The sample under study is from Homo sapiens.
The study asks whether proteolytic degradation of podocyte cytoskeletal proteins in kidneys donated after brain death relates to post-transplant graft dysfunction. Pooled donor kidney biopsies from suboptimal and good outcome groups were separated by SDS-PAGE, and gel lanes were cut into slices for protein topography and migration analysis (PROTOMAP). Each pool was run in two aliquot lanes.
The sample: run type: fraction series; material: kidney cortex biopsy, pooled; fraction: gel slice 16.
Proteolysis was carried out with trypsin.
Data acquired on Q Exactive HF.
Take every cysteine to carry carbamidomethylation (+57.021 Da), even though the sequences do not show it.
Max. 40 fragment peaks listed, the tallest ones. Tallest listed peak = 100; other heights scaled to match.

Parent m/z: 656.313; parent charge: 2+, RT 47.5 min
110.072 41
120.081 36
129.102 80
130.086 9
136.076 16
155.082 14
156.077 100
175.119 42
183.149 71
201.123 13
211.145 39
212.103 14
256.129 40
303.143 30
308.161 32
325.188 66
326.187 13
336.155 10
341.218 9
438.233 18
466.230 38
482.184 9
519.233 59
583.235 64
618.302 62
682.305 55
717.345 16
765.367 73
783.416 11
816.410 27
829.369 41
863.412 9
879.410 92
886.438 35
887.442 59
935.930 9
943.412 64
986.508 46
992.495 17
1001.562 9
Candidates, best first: {"TGPLNFVTCM(+15.99)R": "99%"}
Modifications: oxidation on M10
Elemental formula: C55H90N16O17S2
Calculated mass: 1310.6111 Da
Share of listed intensity explained: 51%
Bond coverage: 7 of 10
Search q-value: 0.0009
Species: Homo sapiens
Peak labels:
120.081  imm. F
175.119  y1+
256.129  b3+
325.188  internal PLN
466.230  b5-NH3+
482.184  y3+
519.233  y4-CH4SO+
583.235  y4+
618.302  y5-CH4SO+
682.305  y5+
765.367  y6-CH4SO+
829.369  y6+
879.410  y7-CH4SO+
943.412  y7+
992.495  y8-CH4SO+